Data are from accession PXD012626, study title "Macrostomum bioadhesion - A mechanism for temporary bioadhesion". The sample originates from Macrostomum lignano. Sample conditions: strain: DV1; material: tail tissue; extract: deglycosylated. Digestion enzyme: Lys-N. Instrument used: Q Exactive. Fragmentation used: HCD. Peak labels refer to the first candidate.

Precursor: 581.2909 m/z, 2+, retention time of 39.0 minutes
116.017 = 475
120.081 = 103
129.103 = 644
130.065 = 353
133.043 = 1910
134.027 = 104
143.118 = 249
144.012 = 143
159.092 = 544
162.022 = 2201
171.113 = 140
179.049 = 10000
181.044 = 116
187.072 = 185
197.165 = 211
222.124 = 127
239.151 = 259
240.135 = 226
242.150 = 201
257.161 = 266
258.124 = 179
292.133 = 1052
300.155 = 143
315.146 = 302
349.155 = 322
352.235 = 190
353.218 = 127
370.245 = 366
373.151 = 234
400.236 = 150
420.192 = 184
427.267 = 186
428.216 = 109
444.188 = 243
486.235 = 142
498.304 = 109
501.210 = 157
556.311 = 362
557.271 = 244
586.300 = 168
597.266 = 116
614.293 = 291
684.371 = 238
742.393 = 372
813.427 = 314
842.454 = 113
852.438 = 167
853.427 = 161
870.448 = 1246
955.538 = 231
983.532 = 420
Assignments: 133.043 is immonium C(cam) | 143.118 is int(LG-CO) | 159.092 is immonium W | 171.113 is int(LG) | 179.049 is y(1) | 187.072 is int(GE) | 239.151 is b(2)-H2O | 240.135 is b(2)-NH3 | 242.150 is int(QL) | 257.161 is b(2) | 258.124 is int(WA) | 292.133 is y(2) | 300.155 is int(LGE) | 315.146 is int(WAG) | 349.155 is y(3) | 352.235 is b(3)-H2O | 353.218 is b(3)-NH3 | 370.245 is b(3) | 373.151 is int(GEW) | 420.192 is y(4) | 427.267 is b(4) | 428.216 is int(QLGE) | 444.188 is int(GEWA) | 486.235 is int(LGEW) | 556.311 is b(5) | 742.393 is b(6) | 813.427 is b(7) | 842.454 is a(8) | 852.438 is b(8)-H2O | 853.427 is b(8)-NH3 | 870.448 is b(8) | 955.538 is a(9) | 983.532 is b(9)
Peptide: KQLGEWAGLC(+57.02)
Estimated confidence: 99%
Monoisotopic mass: 1160.5648 Da
Bonds covered: 8 of 9
Observed mass: 1160.567 Da